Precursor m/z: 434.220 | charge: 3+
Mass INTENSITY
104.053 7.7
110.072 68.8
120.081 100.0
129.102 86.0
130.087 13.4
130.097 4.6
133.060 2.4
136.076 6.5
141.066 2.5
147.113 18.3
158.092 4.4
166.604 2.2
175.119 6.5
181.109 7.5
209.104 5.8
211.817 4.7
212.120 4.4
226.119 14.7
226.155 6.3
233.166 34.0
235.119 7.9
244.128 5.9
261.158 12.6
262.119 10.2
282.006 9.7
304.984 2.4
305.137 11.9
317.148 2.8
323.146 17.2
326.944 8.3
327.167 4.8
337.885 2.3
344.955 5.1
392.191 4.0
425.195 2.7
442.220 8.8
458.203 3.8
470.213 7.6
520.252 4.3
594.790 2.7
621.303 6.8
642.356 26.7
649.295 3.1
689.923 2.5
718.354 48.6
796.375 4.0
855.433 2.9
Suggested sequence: LFNAHPTGAMNK 99%
Mods: none
Theoretical neutral mass: 1299.6394 Da
Share of listed intensity explained: 75%
Measured neutral mass: 1299.638 Da
What each peak is: 147.11 -> y1; 392.19 -> y3; 520.25 -> y5; 621.30 -> y6; 718.35 -> y7; 261.16 -> b2; 129.10 -> y1-H2O; 130.09 -> y1-NH3; 244.13 -> y2-NH3; 233.17 -> a2; 181.11 -> internal-AH-CO; 209.10 -> internal-AH; 235.12 -> internal-HP; 262.12 -> internal-FN; 323.15 -> internal-NAH; 327.17 -> internal-PTGA; 458.20 -> internal-PTGAM; 470.21 -> internal-FNAH; 104.05 -> imm. M; 110.07 -> imm. H; 120.08 -> imm. F

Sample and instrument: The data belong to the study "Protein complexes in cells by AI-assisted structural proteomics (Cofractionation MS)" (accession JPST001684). The sample material stems from Bacillus subtilis subsp. subtilis str. 168. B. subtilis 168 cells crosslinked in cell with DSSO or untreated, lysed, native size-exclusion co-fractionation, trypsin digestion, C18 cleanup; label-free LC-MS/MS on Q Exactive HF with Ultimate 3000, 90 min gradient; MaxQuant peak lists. The sample: strain: 168. Protease for the digest: trypsin.